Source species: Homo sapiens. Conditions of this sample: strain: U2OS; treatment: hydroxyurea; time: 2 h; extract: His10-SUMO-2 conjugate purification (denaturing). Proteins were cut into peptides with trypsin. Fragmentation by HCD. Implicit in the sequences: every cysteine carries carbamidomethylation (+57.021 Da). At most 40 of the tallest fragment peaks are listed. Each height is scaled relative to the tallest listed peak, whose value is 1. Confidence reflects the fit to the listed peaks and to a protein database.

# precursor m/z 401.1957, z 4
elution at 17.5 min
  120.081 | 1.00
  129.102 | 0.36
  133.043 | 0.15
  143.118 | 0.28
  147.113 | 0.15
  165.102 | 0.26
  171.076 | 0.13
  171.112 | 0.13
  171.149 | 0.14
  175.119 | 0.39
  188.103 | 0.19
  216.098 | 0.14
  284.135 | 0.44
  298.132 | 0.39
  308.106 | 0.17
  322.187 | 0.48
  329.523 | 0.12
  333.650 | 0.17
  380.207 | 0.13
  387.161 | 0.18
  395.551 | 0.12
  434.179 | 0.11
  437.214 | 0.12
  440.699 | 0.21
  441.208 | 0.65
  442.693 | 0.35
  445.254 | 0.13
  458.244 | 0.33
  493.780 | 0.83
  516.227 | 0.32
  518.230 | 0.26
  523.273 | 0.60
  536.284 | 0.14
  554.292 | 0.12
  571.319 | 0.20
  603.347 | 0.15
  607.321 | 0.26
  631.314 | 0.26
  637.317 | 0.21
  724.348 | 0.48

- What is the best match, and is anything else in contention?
  KTNNIFCSNPNHR
Match confidence: secure

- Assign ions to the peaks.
  120.081 → imm. F
133.043 → imm. C(cam)
175.119 → y1
188.103 → internal-TN-CO
216.098 → internal-TN
308.106 → internal-FC
434.179 → y7-NH3++
441.208 → b4-NH3
442.693 → y7++
516.227 → y8++
523.273 → y4
554.292 → b5-NH3
571.319 → b5
637.317 → y5
724.348 → y6

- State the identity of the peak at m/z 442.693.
  At m/z 442.693: y7++, corresponding to the last 7 residues (CSNPNHR), charge 2+.